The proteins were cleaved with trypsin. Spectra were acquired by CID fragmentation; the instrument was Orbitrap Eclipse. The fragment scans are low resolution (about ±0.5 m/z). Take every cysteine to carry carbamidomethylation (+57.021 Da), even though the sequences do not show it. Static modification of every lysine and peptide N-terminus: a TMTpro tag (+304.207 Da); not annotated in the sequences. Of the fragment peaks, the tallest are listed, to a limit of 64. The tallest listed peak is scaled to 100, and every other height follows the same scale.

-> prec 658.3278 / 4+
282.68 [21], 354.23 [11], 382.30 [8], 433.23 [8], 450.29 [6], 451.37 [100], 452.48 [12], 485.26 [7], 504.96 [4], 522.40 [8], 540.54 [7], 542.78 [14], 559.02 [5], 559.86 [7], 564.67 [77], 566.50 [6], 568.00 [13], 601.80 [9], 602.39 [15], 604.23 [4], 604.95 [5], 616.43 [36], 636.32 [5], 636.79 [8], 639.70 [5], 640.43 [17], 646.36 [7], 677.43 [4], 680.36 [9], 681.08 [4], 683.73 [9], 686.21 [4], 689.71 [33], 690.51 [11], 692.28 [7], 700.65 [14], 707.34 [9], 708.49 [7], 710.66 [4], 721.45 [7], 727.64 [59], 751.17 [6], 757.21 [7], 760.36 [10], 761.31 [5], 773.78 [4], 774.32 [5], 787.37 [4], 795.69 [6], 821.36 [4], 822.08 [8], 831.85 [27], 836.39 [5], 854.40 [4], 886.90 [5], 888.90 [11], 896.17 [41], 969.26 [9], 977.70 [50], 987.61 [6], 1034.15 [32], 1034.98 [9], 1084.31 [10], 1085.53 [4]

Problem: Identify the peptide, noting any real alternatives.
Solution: QNCFDDFQCAAEYLIK [very high]

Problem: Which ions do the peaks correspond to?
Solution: 451.37 -> y1+ +K | 282.68 -> y2++ +I | 677.43 -> y3+ +L | 636.32 -> y8++ | 700.65 -> y9++ +Q | 773.78 -> y10++ +F | 888.90 -> y12++ +DD | 707.34 -> b3+ +QNC | 354.23 -> b3++ | 854.40 -> b4+ +F | 1084.31 -> b6+ +DD | 542.78 -> b6++ | 616.43 -> b7++ +F | 680.36 -> b8++ +Q | 760.36 -> b9++ +C | 795.69 -> b10++ +A | 896.17 -> b12++ +AE | 977.70 -> b13++ +Y | 1034.15 -> b14++ +L | 831.85 -> y11++ or b11++ | 969.26 -> b5+ or y5+ | 452.48 -> y1+ isotope